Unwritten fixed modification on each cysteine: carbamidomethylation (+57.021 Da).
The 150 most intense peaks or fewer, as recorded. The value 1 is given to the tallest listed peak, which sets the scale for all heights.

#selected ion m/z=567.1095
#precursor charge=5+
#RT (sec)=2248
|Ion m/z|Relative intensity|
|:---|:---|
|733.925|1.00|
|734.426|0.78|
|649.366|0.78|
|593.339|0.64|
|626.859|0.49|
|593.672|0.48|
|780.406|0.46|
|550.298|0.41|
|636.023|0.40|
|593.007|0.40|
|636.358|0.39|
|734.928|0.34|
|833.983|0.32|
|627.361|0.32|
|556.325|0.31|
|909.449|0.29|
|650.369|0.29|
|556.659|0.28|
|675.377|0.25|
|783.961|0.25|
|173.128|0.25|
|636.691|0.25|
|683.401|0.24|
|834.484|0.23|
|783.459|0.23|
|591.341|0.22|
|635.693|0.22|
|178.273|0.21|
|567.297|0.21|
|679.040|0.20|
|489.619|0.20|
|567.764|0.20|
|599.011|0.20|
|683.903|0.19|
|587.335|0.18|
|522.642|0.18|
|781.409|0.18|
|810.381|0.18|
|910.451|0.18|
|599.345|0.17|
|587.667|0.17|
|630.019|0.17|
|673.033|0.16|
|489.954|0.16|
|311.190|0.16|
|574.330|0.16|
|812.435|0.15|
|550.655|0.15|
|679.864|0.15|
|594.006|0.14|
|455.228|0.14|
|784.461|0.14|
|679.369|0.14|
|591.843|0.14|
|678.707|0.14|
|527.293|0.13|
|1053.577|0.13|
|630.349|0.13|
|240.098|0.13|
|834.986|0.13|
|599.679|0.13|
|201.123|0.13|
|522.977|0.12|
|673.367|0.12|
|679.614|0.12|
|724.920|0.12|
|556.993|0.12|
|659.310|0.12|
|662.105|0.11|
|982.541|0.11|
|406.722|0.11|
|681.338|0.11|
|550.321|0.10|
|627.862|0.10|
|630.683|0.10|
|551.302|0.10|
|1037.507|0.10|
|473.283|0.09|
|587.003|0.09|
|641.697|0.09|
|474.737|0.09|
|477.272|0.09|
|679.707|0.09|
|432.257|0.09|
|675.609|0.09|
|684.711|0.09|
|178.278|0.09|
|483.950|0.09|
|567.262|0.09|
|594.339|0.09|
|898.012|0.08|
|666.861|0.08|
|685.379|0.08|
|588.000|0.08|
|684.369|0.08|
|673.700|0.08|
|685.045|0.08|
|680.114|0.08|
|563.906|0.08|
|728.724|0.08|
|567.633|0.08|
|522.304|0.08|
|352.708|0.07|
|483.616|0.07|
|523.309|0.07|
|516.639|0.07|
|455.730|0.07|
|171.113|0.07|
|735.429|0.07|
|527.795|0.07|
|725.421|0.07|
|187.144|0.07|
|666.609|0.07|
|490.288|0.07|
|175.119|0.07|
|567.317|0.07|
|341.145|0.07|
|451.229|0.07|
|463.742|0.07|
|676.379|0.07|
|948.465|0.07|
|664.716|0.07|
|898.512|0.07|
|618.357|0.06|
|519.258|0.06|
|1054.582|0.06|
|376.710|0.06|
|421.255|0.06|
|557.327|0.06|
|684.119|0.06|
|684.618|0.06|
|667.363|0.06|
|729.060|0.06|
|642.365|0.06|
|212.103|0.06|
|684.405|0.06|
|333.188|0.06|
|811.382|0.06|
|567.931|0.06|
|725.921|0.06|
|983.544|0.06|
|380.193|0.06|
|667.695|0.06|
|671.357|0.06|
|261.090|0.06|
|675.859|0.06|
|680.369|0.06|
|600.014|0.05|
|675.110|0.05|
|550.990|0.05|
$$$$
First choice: VAIHEVMEQQTVTIAKAGIHTTLNAR
Certainty: 0.99
Other candidates: n/a
Formula: C122H207N37O38S; Monoisotopic mass: 2830.5123 Da; Precursor mass error: -0.4 ppm; Explained intensity: 57%; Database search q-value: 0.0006; Source protein: DNA replication licensing factor MCM3 (MCM3, P24279); Organism: Saccharomyces cerevisiae; Precursor neutral mass: 2830.511 Da; Order not shown by the fragments: V1-A2, I3-H4, G18-I19, L23-A25
Assigned peaks:
175.12  y1
473.28  y4
574.33  y5
675.38  y6
812.44  y7
406.72  y7(2+)
982.54  y9
1053.58  y10
527.29  y10(2+)
591.34  y11(2+)
626.86  y12(2+)
683.40  y13(2+)
733.93  y14(2+)
489.62  y14(3+)
783.46  y15(2+)
522.64  y15(3+)
833.98  y16(2+)
556.33  y16(3+)
898.01  y17(2+)
599.01  y17(3+)
641.70  y18(3+)
171.11  b2
421.26  b4
550.30  b5
649.37  b6
780.41  b7
909.45  b8
455.23  b8(2+)
1037.51  b9
519.26  b9(2+)
724.92  y14-18(2+)
522.30  a5
173.13  internal TV-28
201.12  internal TV
261.09  internal ME
380.19  internal IHE
451.23  internal AIHE
455.73  b8(2+) 13C
489.95  y14(3+) 13C
490.29  y14(3+) 13C2
522.98  y15(3+) 13C
523.31  y15(3+) 13C2
527.80  y10(2+) 13C
556.66  y16(3+) 13C
556.99  y16(3+) 13C2
557.33  y16(3+) 13C3
591.84  y11(2+) 13C
599.35  y17(3+) 13C
599.68  y17(3+) 13C2
600.01  y17(3+) 13C3
627.36  y12(2+) 13C
627.86  y12(2+) 13C2
650.37  b6 13C
676.38  y6 13C
683.90  y13(2+) 13C
684.41  y13(2+) 13C2
725.42  y14-18(2+) 13C
725.92  y14-18(2+) 13C2
734.43  y14(2+) 13C
734.93  y14(2+) 13C2
735.43  y14(2+) 13C3
781.41  b7 13C
783.96  y15(2+) 13C
784.46  y15(2+) 13C2
834.48  y16(2+) 13C
834.99  y16(2+) 13C2
898.51  y17(2+) 13C
910.45  b8 13C
983.54  y9 13C
1054.58  y10 13C

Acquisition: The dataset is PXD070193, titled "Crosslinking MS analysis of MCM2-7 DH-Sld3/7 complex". Organism(s): Saccharomyces cerevisiae. The sample: run type: fraction series; material: purified MCM2-7 double hexamer-Sld3/Sld7 protein complex; treatment: BS3 crosslinking; dose: 5 mM BS3; extract: tryptic peptides, size exclusion enriched crosslinked peptides; fraction: SEC fraction 7. Enzymatic digestion was performed using trypsin. Recorded on Orbitrap Fusion Lumos.